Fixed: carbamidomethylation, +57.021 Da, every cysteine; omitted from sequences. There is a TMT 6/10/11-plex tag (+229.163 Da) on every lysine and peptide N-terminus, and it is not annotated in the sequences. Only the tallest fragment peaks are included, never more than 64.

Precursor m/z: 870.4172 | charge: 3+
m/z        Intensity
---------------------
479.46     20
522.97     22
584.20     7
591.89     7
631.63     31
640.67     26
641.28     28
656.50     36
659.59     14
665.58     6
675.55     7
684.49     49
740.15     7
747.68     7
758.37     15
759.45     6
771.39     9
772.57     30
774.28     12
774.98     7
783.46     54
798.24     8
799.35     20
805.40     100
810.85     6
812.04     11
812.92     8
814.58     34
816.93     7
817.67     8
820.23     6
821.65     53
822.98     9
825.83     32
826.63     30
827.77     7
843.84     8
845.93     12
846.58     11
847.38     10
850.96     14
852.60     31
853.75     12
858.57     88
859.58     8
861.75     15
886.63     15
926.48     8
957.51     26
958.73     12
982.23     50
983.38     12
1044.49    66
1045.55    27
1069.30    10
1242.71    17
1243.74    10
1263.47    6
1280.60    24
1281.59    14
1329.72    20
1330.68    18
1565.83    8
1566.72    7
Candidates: {"ALSSAVQASPTSPGGSPSS[+79.9663]PSSGQR": "85%", "ALSSAVQASPTSPGGSPS[+79.9663]SPSSGQR": "5%"}
Mods: phosphorylation on S19
Theoretical neutral mass: 2608.2333 Da
Error: -1.3 ppm
Bond coverage: 10 of 24
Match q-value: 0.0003
Source protein: Histone-lysine N-methyltransferase 2A (KMT2A, Q03164)
Organism: Homo sapiens
Residues whose order the peaks leave open: A1-A5, P10-T11, P13-G15, P17-S18, S19-R25
Peak labels (first sequence): 479.46 b8 2+, 522.97 b9 2+, 591.89 y13-H3PO4 2+, 640.67 y13 2+, 656.50 b12-H2O 2+, 659.59 b5, 665.58 b12 2+, 684.49 y14 2+, 758.37 b6, 759.45 b6 isotope, 771.39 b15 2+, 774.28 y16-H2O 2+, 783.46 y16 2+, 798.24 y7, 805.40 b16-H2O 2+, 814.58 b16 2+, 886.63 b7, 926.48 y19 2+, 957.51 b8, 982.23 y9, 983.38 y9 isotope, 1044.49 b9, 1045.55 b9 isotope, 1069.30 y10, 1242.71 b11, 1243.74 b11 isotope, 1263.47 y13-NH3, 1280.60 y13, 1281.59 y13 isotope, 1329.72 b12, 1330.68 b12 isotope, 1565.83 y16, 1566.72 y16 isotope

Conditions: organism=Homo sapiens. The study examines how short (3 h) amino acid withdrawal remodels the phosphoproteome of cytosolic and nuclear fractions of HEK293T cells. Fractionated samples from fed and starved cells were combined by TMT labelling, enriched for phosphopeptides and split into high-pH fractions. Conditions of this sample: strain: HEK293T; material: cells; extract: phosphopeptide enrichment (Fe-NTA); fraction: 5. Digested with trypsin. Fragmentation by CID; spectra measured on Orbitrap Fusion Lumos. Fragments were measured at unit resolution, so match them within 0.5 m/z.